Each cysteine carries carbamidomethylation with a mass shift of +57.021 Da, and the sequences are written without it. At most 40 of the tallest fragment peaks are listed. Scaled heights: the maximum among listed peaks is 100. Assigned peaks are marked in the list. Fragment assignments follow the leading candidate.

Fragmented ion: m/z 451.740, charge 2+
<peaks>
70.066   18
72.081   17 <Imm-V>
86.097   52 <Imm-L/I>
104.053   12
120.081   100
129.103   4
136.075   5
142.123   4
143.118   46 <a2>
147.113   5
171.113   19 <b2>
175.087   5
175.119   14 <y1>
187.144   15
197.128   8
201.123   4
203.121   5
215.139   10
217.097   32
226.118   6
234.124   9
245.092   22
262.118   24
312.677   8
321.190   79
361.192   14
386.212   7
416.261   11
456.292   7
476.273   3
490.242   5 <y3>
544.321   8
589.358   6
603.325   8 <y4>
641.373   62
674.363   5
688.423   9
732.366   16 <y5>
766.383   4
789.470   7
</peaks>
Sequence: AVELEWR [very high]
Modified residues: none | Molecular formula: C41H63N11O12 | Matched intensity: 25% | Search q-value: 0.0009

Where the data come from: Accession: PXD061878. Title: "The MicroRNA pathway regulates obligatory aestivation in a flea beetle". Sample organism: Psylliodes chrysocephalus. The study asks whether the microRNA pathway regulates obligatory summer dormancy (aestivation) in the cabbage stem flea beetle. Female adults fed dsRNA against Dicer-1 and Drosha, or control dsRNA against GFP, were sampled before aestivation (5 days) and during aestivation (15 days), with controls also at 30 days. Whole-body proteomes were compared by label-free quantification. Proteolysis: trypsin. Tandem mass spectra were obtained on Q Exactive by means of HCD fragmentation.